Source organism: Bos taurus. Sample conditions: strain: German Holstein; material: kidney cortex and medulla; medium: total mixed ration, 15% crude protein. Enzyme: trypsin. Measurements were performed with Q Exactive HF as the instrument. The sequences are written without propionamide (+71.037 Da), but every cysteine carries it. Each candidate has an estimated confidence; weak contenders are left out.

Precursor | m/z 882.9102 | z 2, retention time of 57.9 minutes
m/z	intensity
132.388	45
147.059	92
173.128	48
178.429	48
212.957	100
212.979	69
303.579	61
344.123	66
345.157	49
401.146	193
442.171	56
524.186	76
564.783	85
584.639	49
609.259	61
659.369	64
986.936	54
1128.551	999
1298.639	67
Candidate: EYCGIPGEADEELLR
Confidence: highly likely, 90%
Precursor mass error: +1.3 ppm | Bonds covered: 4 of 14 | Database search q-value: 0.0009
Fragment annotation: 345.157 = int CGI, 524.186 = b4, 564.783 = y10 2+, 659.369 = y5, 1128.551 = y10, 1298.639 = y12